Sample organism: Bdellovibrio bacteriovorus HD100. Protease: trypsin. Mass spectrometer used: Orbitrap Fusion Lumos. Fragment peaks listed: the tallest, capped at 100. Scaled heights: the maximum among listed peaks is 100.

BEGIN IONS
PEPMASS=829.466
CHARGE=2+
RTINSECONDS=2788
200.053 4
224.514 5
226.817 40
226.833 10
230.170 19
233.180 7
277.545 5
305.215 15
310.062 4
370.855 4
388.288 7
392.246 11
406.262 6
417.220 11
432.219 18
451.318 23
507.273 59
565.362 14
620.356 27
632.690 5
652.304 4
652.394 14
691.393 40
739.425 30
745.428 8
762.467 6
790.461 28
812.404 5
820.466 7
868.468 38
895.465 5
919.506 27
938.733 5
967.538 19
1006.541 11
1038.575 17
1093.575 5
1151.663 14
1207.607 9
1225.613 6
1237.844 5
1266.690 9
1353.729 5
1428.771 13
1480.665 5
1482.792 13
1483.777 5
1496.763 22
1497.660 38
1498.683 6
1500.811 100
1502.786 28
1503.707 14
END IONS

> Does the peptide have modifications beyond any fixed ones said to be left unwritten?
Yes, it carries a TMTpro tag on the N-terminus and a TMTpro tag on K10.

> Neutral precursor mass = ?
(m/z − 1.00728) × 2 = 1656.917 Da.

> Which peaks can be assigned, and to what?
- cleaved tag, 305.215
- b1, 392.246
- y1, 451.318
- b2, 507.273
- y2, 565.362
- b3, 620.356
- y3, 652.394
- b4, 691.393
- y4, 739.425
- a5, 762.467
- b5, 790.461
- p-H2O++, 820.466
- y5, 868.468
- b6, 919.506
- y6, 967.538
- b7, 1006.541
- y7, 1038.575
- b8, 1093.575
- y8, 1151.663
- b9, 1207.607
- y9, 1266.690

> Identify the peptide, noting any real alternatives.
(tmtpro)-SDIAVESSNK(tmtpro)
Probability correct: 99%

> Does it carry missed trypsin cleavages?
The peptide contains none.

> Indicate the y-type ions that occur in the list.
y1, y2, y3, y4, y5, y6, y7, y8 and y9.

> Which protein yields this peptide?
Chromosome partitioning protein (parB, Q6MGM0), residues 2 to 11.